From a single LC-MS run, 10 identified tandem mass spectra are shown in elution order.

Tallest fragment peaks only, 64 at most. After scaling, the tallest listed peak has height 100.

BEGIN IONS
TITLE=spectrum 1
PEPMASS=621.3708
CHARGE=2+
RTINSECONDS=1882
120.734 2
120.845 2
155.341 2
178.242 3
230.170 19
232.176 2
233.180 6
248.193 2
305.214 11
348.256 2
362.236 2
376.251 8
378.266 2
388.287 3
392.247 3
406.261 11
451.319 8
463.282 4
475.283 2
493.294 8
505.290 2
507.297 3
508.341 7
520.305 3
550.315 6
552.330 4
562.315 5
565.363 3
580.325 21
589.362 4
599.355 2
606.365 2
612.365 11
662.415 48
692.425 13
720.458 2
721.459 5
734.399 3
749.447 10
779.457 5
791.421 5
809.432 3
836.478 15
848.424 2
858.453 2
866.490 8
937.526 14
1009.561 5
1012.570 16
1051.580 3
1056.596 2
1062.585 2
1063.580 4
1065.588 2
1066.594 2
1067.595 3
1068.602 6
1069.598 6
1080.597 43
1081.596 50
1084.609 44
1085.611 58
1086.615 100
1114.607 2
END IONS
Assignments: 451.319 (y1), 508.341 (y2), 565.363 (y3), 662.415 (y4), 749.447 (y5), 836.478 (y6), 406.261 (b1), 493.294 (b2), 580.325 (b3), 734.399 (b5), 791.421 (b6), 475.283 (b2-H2O), 562.315 (b3-H2O), 378.266 (a1), 552.330 (a3), 612.365 (precursor-H2O^2), 305.214 (whole tag)
Peptide candidates:
1. (tmtpro)-TSSPGGK(tmtpro), almost certain
Calculated mass: 1240.7272 Da; Taxon: Homo sapiens

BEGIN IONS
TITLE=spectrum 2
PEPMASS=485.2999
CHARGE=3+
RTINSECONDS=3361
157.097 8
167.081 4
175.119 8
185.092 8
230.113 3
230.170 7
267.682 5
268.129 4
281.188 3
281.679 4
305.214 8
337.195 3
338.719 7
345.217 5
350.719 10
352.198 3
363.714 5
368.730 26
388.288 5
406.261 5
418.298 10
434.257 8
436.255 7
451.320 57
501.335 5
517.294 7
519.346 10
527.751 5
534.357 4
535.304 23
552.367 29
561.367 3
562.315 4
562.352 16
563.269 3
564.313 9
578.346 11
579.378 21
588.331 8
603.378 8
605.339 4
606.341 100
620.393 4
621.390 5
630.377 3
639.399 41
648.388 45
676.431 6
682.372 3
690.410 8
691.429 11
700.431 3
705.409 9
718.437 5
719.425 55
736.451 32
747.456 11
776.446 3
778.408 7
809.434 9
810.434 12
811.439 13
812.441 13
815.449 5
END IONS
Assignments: 451.320 (y1), 579.378 (y2), 418.298 (b1), 519.346 (b2), 648.388 (b3), 747.456 (b4), 561.367 (y2-H2O), 562.352 (y2-NH3), 281.679 (y2-NH3^2), 690.410 (y3-NH3), 501.335 (b2-H2O), 630.377 (b3-H2O), 620.393 (a3), 305.214 (whole tag)
Peptide candidates:
1. (tmtpro)-ITEVQQK(tmtpro), almost certain
Calculated mass: 1452.8797 Da; Taxon: Homo sapiens

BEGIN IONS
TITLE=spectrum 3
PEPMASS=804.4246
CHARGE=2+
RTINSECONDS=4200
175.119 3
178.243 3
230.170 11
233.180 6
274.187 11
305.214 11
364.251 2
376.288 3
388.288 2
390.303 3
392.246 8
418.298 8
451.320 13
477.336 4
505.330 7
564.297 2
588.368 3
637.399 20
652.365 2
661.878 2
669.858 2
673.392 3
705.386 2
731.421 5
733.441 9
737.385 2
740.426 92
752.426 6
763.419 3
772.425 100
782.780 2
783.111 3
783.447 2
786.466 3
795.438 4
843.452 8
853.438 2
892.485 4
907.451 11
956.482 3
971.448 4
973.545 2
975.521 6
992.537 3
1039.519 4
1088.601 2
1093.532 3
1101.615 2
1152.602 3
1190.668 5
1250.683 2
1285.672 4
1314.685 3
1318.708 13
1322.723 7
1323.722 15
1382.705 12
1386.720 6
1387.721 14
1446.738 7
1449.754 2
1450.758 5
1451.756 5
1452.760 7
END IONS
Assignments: 451.320 (y1), 637.399 (y2), 752.426 (y3), 956.482 (y5), 392.246 (b1), 505.330 (b2), 652.365 (b3), 971.448 (b6), 892.485 (y5-CH4SO), 1039.519 (y6-CH4SO), 1152.602 (y7-CH4SO), 588.368 (b3-CH4SO), 907.451 (b6-CH4SO), 1093.532 (b7-CH4SO), 364.251 (a1), 477.336 (a2), 772.425 (precursor-CH4SO^2), 305.214 (whole tag)
Peptide candidates:
1. (tmtpro)-SLM(ox)GM(ox)DWK(tmtpro), highly likely
Calculated mass: 1606.8344 Da; Taxon: Homo sapiens

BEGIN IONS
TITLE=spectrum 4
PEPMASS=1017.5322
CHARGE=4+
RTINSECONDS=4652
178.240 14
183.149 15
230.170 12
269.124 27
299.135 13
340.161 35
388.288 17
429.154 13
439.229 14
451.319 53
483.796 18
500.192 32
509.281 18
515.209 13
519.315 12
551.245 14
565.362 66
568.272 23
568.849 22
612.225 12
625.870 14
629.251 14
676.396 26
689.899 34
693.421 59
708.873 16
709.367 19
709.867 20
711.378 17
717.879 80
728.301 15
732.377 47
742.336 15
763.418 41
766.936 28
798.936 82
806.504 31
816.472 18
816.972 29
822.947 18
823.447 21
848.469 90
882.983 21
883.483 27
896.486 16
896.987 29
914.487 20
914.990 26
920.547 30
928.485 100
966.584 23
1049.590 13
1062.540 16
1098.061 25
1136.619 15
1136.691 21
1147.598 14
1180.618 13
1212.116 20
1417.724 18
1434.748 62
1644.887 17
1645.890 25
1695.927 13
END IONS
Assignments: 451.319 (y1), 565.362 (y2), 693.421 (y3), 806.504 (y4), 920.547 (y5), 1049.590 (y6), 1136.619 (y7), 1434.748 (y10), 717.879 (y10^2), 1644.887 (y12), 822.947 (y12^2), 966.584 (b3), 483.796 (b3^2), 519.315 (b4^2), 1136.691 (b5), 568.849 (b5^2), 625.870 (b6^2), 689.899 (b7^2), 763.418 (b8^2), 798.936 (b9^2), 1695.927 (b10), 848.469 (b10^2), 928.485 (b11^2), 1062.540 (b14^2), 1098.061 (b15^2), 1147.598 (b16^2), 1212.116 (b17^2), 676.396 (y3-NH3), 1417.724 (y10-NH3), 708.873 (y10-H2O^2), 709.367 (y10-NH3^2), 269.124 (int. PGN), 299.135 (int. PSN), 340.161 (int. PGNA), 429.154 (int. C(cam)PGN), 439.229 (int. PGNAV), 515.209 (int. PSNSE), 568.272 (int. PGNAVE), 629.251 (int. PSNSEN), 709.867 (y10-NH3^2 13C), 823.447 (y12^2 13C), 1645.890 (y12 13C)
Peptide candidates:
1. (tmtpro)-NK(tmtpro)DAVNQM(ox)AVC(cam)PGNAVEPLPSNSENLQNK(tmtpro), almost certain
Calculated mass: 4066.1033 Da; Taxon: Homo sapiens

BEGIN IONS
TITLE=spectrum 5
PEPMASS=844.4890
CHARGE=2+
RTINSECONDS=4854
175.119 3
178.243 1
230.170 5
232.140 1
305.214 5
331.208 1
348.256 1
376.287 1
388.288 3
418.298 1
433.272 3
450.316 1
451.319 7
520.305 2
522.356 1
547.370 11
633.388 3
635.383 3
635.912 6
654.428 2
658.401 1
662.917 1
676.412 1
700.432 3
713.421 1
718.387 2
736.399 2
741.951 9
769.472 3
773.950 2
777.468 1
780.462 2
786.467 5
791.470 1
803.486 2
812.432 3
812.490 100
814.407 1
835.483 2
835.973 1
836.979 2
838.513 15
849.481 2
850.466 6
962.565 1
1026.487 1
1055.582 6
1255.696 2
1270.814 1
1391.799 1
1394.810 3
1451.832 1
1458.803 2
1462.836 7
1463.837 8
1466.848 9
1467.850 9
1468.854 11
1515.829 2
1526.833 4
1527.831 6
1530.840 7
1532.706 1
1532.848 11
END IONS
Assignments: 175.119 (y1), 232.140 (y2), 331.208 (y3), 654.428 (y6), 838.513 (y8), 1270.814 (y9), 635.912 (y9^2), 700.432 (y10^2), 773.950 (y11^2), 850.466 (b4), 741.951 (y11-CH4SO^2), 786.467 (b4-CH4SO), 812.490 (precursor-CH4SO^2), 835.483 (precursor-H2O^2), 835.973 (precursor-NH3^2), 305.214 (whole tag)
Peptide candidates:
1. (ac)-VM(ox)EK(tmtpro)PSPLLVGR, highly likely
Calculated mass: 1686.9663 Da

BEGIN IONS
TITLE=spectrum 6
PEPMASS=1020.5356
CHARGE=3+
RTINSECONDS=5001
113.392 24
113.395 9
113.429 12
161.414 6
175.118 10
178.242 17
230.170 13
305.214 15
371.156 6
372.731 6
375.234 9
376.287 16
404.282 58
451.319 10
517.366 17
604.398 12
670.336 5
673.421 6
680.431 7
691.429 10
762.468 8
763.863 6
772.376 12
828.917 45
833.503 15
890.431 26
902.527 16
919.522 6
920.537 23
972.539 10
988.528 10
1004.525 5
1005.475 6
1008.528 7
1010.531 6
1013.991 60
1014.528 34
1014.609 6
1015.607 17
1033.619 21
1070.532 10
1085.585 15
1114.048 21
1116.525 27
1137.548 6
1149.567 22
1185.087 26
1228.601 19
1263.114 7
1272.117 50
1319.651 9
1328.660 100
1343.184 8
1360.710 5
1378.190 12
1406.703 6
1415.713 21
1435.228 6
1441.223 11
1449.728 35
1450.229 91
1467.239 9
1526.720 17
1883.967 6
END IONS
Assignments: 175.118 (y1), 375.234 (y3), 890.431 (y9), 1116.525 (y11), 772.376 (y15^2), 828.917 (y16^2), 1013.991 (y20^2), 1070.532 (y21^2), 1114.048 (y22^2), 1149.567 (y23^2), 1185.087 (y24^2), 1228.601 (y25^2), 1272.117 (y26^2), 1328.660 (y27^2), 404.282 (b1), 517.366 (b2), 604.398 (b3), 691.429 (b4), 762.468 (b5), 833.503 (b6), 920.537 (b7), 1033.619 (b8), 972.539 (b17^2), 1085.585 (b19^2), 1343.184 (b25^2), 1526.720 (y15-NH3), 763.863 (y15-NH3^2), 1005.475 (y20-NH3^2), 1263.114 (y26-H2O^2), 1319.651 (y27-H2O^2), 673.421 (b4-H2O), 902.527 (b7-H2O), 1015.607 (b8-H2O), 376.287 (a1), 1014.528 (precursor-H2O^3), 371.156 (int. PGSE), 305.214 (whole tag)
Peptide candidates:
1. (tmtpro)-VLSSAASLPGSELPSSRPEGSQGGELSR, almost certain
Calculated mass: 3058.5856 Da; Taxon: Homo sapiens

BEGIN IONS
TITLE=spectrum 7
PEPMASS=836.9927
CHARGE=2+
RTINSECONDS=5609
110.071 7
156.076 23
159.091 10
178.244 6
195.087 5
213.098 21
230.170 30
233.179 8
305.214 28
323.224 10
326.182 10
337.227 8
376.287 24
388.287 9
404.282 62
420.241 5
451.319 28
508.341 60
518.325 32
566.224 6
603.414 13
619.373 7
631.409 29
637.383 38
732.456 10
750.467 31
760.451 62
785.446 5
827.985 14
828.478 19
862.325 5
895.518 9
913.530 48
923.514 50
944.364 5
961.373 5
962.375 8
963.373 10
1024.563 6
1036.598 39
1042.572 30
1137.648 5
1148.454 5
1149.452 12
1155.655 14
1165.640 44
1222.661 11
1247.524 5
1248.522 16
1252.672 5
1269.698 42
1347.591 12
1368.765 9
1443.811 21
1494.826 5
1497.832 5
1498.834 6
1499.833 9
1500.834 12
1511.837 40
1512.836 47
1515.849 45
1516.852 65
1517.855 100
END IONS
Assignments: 451.319 (y1), 508.341 (y2), 637.383 (y3), 750.467 (y4), 913.530 (y5), 1042.572 (y6), 1155.655 (y7), 1269.698 (y8), 404.282 (b1), 518.325 (b2), 631.409 (b3), 760.451 (b4), 923.514 (b5), 1036.598 (b6), 1165.640 (b7), 1222.661 (b8), 619.373 (y3-H2O), 732.456 (y4-H2O), 895.518 (y5-H2O), 1024.563 (y6-H2O), 1137.648 (y7-H2O), 1252.672 (y8-NH3), 376.287 (a1), 603.414 (a3), 827.985 (precursor-H2O^2), 828.478 (precursor-NH3^2), 305.214 (whole tag)
Peptide candidates:
1. (tmtpro)-VNLEYLEGK(tmtpro), almost certain
Calculated mass: 1671.9693 Da; Taxon: Homo sapiens

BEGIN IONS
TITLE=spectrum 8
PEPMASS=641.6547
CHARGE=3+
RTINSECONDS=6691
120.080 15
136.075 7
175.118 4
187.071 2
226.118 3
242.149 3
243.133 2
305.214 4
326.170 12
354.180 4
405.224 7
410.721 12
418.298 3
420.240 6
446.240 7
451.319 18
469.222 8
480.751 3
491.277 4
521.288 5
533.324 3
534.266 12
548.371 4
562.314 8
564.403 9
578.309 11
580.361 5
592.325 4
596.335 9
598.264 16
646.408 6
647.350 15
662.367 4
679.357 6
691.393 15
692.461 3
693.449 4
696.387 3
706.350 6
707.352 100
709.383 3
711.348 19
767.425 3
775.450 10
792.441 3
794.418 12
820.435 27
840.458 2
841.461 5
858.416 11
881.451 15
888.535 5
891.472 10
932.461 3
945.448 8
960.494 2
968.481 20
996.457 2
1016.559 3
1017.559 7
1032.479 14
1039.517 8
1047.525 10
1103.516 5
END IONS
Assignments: 175.118 (y1), 469.222 (y3), 598.264 (y4), 711.348 (y5), 858.416 (y6), 945.448 (y7), 1032.479 (y8), 1103.516 (y9), 420.240 (b1), 521.288 (b2), 578.309 (b3), 707.352 (b4), 820.435 (b5), 891.472 (b6), 405.224 (y3-CH4SO), 534.266 (y4-CH4SO), 647.350 (y5-CH4SO), 794.418 (y6-CH4SO), 881.451 (y7-CH4SO), 968.481 (y8-CH4SO), 1039.517 (y9-CH4SO), 960.494 (b7-H2O), 1047.525 (b8-H2O), 679.357 (a4), 792.441 (a5), 187.071 (int. GE), 243.133 (int. EL), 120.080 (immonium F), 305.214 (whole tag)
Peptide candidates:
1. (tmtpro)-DTGELASSFLEFM(ox)R, almost certain
Calculated mass: 1921.9416 Da; Taxon: Homo sapiens
Likely also present: (tmtpro)-GETVPLDVLQIK(tmtpro), 3+, precursor 640.73. Ions: 451.319 (y1), 491.277 (b2), 564.403 (y2), 592.325 (b3), 691.393 (b4), 692.461 (y3), 1016.559 (b7)

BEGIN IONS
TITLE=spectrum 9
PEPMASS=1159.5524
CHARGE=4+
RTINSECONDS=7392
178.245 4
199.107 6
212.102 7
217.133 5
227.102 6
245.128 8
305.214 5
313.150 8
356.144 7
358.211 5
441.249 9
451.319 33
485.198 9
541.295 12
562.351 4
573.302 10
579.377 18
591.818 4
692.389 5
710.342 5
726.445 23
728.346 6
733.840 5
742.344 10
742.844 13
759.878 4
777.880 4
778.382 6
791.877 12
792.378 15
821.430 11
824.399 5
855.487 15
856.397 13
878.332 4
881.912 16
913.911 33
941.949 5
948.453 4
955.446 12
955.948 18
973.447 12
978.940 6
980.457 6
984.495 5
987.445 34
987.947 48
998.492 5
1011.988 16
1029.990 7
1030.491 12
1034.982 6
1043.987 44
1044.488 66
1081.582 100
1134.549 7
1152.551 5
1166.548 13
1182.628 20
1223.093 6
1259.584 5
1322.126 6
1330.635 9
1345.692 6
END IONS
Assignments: 451.319 (y1), 579.377 (y2), 726.445 (y3), 855.487 (y4), 1081.582 (y6), 541.295 (y6^2), 1182.628 (y7), 591.818 (y7^2), 1345.692 (y8), 692.389 (b4), 821.430 (b5), 984.495 (b6), 1259.584 (b8), 742.344 (b10^2), 791.877 (b11^2), 856.397 (b12^2), 913.911 (b13^2), 987.445 (b14^2), 1043.987 (b15^2), 562.351 (y2-NH3), 980.457 (y14-NH3^2), 978.940 (b14-NH3^2), 1034.982 (b15-H2O^2), 199.107 (int. TP), 212.102 (int. NP), 217.133 (int. PF-CO), 227.102 (int. PE), 245.128 (int. PF), 313.150 (int. TNP), 356.144 (int. PEE), 358.211 (int. FLP), 485.198 (int. PNTGD), 573.302 (int. PFLTN), 305.214 (whole tag), 742.844 (b10^2 13C), 792.378 (b11^2 13C), 987.947 (b14^2 13C), 1044.488 (b15^2 13C)
Peptide candidates:
1. (tmtpro)-SQTAEYM(ox)QSHVEDFLPFLTNPNTGDM(ox)YTPEEFQK(tmtpro), almost certain
Calculated mass: 4634.1755 Da; Taxon: Homo sapiens

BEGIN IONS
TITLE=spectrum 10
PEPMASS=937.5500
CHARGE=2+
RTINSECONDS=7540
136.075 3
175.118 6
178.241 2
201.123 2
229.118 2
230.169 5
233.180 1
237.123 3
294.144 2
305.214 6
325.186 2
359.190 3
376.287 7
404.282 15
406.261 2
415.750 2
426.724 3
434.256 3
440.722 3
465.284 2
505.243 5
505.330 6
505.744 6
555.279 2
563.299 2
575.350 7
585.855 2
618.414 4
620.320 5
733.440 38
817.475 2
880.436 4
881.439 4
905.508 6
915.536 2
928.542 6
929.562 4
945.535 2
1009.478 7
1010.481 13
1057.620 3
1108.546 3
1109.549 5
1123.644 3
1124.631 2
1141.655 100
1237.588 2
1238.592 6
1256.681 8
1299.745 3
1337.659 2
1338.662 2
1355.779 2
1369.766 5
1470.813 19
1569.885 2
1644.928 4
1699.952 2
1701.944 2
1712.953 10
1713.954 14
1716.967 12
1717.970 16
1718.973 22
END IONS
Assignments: 175.118 (y1), 575.350 (y5), 817.475 (y7), 945.535 (y8), 1141.655 (y10), 1256.681 (y11), 1369.766 (y12), 1470.813 (y13), 404.282 (b1), 505.330 (b2), 618.414 (b3), 733.440 (b4), 929.562 (b6), 1057.620 (b7), 1299.745 (b9), 1123.644 (y10-H2O), 1124.631 (y10-NH3), 376.287 (a1), 928.542 (precursor-H2O^2), 201.123 (int. SL), 229.118 (int. LD), 325.186 (int. PVQ), 305.214 (whole tag)
Peptide candidates:
1. (tmtpro)-VTLDPVQLESSLLR, almost certain
Calculated mass: 1873.0845 Da; Taxon: Homo sapiens

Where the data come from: The sample was prepared from Homo sapiens. Peptides were generated by digestion with trypsin. The mass spectrometer used was Orbitrap Fusion Lumos, with HCD as the fragmentation method.